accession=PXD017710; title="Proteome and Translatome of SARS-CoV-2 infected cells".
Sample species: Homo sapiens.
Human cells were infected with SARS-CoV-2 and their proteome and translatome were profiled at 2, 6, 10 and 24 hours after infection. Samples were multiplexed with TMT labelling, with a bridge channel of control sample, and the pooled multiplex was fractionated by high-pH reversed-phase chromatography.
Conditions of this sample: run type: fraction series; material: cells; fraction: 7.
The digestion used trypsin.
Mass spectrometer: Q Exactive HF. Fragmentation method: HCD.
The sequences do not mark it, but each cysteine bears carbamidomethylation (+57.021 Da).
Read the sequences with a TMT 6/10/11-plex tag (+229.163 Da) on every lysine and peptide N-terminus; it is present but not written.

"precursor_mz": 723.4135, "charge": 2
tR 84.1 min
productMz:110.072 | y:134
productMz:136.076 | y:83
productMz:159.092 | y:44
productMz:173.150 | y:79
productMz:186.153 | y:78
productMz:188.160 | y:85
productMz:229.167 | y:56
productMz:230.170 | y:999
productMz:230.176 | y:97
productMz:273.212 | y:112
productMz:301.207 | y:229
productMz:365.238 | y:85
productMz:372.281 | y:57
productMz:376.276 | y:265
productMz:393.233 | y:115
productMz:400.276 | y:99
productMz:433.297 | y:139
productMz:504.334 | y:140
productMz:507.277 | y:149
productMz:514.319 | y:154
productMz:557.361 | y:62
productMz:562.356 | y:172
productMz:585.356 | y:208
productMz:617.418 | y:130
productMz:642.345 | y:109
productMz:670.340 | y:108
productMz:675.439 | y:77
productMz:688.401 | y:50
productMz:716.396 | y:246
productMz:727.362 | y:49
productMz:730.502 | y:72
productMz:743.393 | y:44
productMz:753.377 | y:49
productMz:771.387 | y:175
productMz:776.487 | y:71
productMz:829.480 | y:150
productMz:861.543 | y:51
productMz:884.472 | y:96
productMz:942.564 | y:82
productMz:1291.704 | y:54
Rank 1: YNYTLWK (firm)
Modified residues: only the fixed ones | Molecular formula: C65[13C]8H106N12[15N]2O16 | Calculated monoisotopic mass: 1444.8120 Da | Error: +0.3 ppm | Share of listed intensity explained: 50% | Bond coverage: 6 of 6 | Protein: Protein TASOR (TASOR, Q9UK61) | Taxon: Homo sapiens | Observed mass: 1444.812 Da | Stretches of unproven order: none
Identified fragments:
230.170 tag ion
376.276 y(1)
771.387 b(4)
562.356 y(2)
507.277 b(2)
393.233 b(1)
642.345 a(3)
670.340 b(3)
884.472 b(5)
365.238 a(1)
136.076 imm(Y)
675.439 y(3)
776.487 y(4)
753.377 b(4)-H2O
159.092 imm(W)
743.393 a(4)
Probable co-eluting peptide: AVNAMILAGK (2+, m/z 723.45): b(2) 400.276, y(2) 433.297, y(3) 504.334, b(3) 514.319, b(4) 585.356, y(4) 617.418, b(5) 716.396, y(5) 730.502, b(6) 829.480, y(6) 861.543, b(7) 942.564